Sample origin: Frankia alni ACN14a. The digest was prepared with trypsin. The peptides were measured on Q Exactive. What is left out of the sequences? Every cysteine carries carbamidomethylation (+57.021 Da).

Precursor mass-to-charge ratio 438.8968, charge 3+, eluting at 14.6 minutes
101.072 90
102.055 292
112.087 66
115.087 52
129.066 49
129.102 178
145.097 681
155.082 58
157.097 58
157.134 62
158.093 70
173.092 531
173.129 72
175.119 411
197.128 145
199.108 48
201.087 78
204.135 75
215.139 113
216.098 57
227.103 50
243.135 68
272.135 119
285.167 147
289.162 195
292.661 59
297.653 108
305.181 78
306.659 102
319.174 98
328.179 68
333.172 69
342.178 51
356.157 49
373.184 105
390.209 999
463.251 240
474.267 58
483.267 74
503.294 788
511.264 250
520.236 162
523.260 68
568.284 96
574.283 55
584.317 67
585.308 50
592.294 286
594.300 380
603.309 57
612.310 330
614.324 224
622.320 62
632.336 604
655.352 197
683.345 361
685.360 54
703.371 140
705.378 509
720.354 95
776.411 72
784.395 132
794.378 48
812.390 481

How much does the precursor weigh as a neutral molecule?
Result 1313.669 Da; calc: (m/z − 1.00728) × 3.

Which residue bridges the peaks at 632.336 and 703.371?
A residue mass of 71.037, that of alanine (A), matches the observed gap of 71.035.

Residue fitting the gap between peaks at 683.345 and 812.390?
The residue mass of glutamate (E) is 129.043, which matches the gap of 129.045.

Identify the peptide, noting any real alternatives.
AGRPETAEITNR (very strong, 99%)

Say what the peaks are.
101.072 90 a_2+
102.055 292 imm E
112.087 66 imm R-NH3
115.087 52 ?
129.066 49 b_2+
129.102 178 ?
145.097 681 internal TA-CO
155.082 58 internal TA-H2O
157.097 58 ?
157.134 62 ?
158.093 70 y_1-NH3+
173.092 531 internal TA
173.129 72 ?
175.119 411 y_1+
197.128 145 internal IT-H2O
199.108 48 internal PE-CO
201.087 78 internal AE
204.135 75 ?
215.139 113 internal IT
216.098 57 internal TN
227.103 50 internal PE
243.135 68 internal EI
272.135 119 y_2-NH3+
285.167 147 b_3+
289.162 195 y_2+
292.661 59 ?
297.653 108 b_6-H2O++
305.181 78 ?
306.659 102 b_6++
319.174 98 ?
328.179 68 ?
333.172 69 b_7-H2O++
342.178 51 b_7++
356.157 49 ?
373.184 105 y_3-NH3+
390.209 999 y_3+
463.251 240 ?
474.267 58 ?
483.267 74 a_5+
503.294 788 y_4+
511.264 250 b_5+
520.236 162 ?
523.260 68 ?
568.284 96 ?
574.283 55 ?
584.317 67 a_6+
585.308 50 ?
592.294 286 ?
594.300 380 b_6-H2O+
603.309 57 ?
612.310 330 b_6+
614.324 224 y_5-H2O+
622.320 62 y_11++
632.336 604 y_5+
655.352 197 a_7+
683.345 361 b_7+
685.360 54 y_6-H2O+
703.371 140 y_6+
705.378 509 ?
720.354 95 ?
776.411 72 ?
784.395 132 a_8+
794.378 48 b_8-H2O+
812.390 481 b_8+

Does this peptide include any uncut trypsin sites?
None were missed.

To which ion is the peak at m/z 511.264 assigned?
The ion b_5+ gives the peak at m/z 511.264; it corresponds to the first 5 residues (AGRPE), charge 1+.

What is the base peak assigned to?
Peak at m/z 390.209, assigned y_3+: the last 3 residues (TNR), charge 1+.